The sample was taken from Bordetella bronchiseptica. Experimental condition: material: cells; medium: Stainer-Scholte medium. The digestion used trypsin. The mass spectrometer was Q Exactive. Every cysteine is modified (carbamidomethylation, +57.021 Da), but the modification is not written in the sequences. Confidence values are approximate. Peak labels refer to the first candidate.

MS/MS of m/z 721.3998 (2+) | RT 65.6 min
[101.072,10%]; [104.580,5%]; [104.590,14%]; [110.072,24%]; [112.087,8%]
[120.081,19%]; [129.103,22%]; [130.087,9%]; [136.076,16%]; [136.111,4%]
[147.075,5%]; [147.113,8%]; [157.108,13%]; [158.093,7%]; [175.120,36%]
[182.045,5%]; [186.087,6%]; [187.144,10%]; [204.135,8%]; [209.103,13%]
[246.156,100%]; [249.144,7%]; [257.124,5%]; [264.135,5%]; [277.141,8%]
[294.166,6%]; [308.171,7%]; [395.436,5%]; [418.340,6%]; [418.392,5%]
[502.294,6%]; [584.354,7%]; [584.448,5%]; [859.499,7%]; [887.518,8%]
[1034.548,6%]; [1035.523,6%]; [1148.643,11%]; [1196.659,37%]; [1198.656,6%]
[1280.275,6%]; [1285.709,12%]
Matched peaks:
ion	m/z
y1 +R	175.120
y2 +A	246.156
y11	1148.643
y12 +H	1285.709
b2 +RH	294.166
b8	887.518
b11 +PPD	1196.659
y1-H2O	157.108
y1-NH3	158.093
y10-NH3	1034.548
b2-NH3	277.141
Imm-Q	101.072
Imm-H	110.072
Imm-R-NH3	112.087
Interpretation: RHPVGVQLPPDAR - highly likely, 90%
PTMs: none
Chemical formula: C63H104N22O17
Matched intensity: 56%
Bond coverage: 5 of 12
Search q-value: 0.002
Protein: PF06073 family protein (L490_0143, A0ABR4RJI6)
Position in protein: 60-72